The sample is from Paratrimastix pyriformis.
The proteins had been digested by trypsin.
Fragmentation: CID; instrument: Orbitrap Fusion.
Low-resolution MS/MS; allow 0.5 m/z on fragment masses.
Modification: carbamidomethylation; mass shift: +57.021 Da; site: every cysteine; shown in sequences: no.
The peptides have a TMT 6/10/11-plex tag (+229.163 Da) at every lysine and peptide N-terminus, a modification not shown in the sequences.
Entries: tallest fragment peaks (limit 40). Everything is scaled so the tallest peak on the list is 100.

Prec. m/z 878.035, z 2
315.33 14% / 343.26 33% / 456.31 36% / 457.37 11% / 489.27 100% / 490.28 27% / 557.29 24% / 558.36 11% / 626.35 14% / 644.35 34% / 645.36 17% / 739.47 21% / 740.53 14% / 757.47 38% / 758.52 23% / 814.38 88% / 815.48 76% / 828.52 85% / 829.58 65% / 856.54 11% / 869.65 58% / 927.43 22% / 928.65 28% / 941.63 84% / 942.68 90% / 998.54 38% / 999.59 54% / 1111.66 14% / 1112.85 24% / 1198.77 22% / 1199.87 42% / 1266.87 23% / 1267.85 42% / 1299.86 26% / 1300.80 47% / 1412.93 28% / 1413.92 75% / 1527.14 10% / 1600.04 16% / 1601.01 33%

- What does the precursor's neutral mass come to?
  Using (m/z − 1.00728) × 2, the mass is 1754.055 Da.

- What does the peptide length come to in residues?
  14 residues.

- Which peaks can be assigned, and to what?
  {"y4": 489.27, "y7": 814.38, "y8": 927.43, "y9": 998.54, "y10": 1111.66, "y11": 1198.77, "y12": 1299.86, "y13": 1412.93, "b1": 343.26, "b2": 456.31, "b3": 557.29, "b4": 644.35, "b5": 757.47, "b6": 828.52, "b7": 941.63, "b10": 1266.87, "b4-H2O": 626.35, "b5-H2O": 739.47, "a1": 315.33, "b2 iso1": 457.37, "y4 iso1": 490.28, "b3 iso1": 558.36, "b4 iso1": 645.36, "b5 iso1": 758.52}

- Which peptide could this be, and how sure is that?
  ILTSIAIPLDLSNR
Estimated confidence: 0.99

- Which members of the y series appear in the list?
  y4, y7, y8, y9, y10, y11, y12 and y13.

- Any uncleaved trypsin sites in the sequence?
  No, none.

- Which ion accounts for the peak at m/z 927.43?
  That's y8 at m/z 927.43, in other words the last 8 residues (IPLDLSNR), charge 1+.

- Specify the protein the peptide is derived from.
  T-complex protein 1 subunit delta (PAPYR_8727, A0ABQ8UA52), residues 125 to 138.